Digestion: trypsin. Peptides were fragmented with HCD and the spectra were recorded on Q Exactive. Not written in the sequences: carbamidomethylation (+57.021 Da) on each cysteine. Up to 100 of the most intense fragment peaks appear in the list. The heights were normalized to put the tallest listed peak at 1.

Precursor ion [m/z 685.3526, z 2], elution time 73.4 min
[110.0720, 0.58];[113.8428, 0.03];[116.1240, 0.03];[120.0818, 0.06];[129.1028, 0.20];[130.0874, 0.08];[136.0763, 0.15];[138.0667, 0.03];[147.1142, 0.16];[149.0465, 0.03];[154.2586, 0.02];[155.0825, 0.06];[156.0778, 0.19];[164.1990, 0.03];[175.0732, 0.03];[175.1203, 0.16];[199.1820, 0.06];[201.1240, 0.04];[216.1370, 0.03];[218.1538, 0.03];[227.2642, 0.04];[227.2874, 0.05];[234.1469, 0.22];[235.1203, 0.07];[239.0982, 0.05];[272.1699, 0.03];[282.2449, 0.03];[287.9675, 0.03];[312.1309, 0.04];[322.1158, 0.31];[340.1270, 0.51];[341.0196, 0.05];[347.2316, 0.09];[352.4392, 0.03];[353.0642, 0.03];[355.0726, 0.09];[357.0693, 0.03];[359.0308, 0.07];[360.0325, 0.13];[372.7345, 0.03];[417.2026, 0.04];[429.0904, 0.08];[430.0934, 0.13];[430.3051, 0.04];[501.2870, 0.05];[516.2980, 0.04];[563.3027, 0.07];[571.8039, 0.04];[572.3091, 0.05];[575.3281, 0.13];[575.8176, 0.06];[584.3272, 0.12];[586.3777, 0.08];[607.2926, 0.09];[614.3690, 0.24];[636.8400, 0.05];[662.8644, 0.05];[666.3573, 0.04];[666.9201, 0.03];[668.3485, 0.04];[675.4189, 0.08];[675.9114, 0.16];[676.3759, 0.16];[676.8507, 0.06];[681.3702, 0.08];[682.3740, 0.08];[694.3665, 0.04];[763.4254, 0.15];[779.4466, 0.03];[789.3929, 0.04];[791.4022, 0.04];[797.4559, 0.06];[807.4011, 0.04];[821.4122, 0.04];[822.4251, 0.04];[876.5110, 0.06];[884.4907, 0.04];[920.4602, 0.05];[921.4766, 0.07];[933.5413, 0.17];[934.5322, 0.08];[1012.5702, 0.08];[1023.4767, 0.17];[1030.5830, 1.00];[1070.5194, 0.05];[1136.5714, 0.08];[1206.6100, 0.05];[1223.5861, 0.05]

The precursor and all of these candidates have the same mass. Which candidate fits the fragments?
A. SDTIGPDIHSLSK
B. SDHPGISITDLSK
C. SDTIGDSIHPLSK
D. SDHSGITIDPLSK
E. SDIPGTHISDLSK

Choose B, SDHPGISITDLSK. Matched b and y ions: 8 for A, 15 for B, 8 for C, 9 for D and 8 for E.

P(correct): 99%
Peak annotations: 147.1142 is y1 +K, 234.1469 is y2 +S, 347.2316 is y3 +L, 563.3027 is y5 +TD, 763.4254 is y7 +SI, 876.5110 is y8 +I, 933.5413 is y9 +G, 1030.5830 is y10 +P, 584.3272 is y11 2+ +H, 340.1270 is b3 +SDH, 607.2926 is b6 +PGI, 807.4011 is b8 +SI, 1023.4767 is b10 +TD, 1136.5714 is b11 +L, 1223.5861 is b12 +S, 129.1028 is y1-H2O, 130.0874 is y1-NH3, 216.1370 is y2-H2O, 1012.5702 is y10-H2O, 575.3281 is y11-H2O 2+, 575.8176 is y11-NH3 2+, 322.1158 is b3-H2O, 789.3929 is b8-H2O, 175.0732 is a2, 312.1309 is a3, 676.8507 is precursor-NH3 2+, 155.0825 is int. PG, 201.1240 is int. IS, 235.1203 is int. HP, 417.2026 is int. SITD, 110.0720 is imm(H)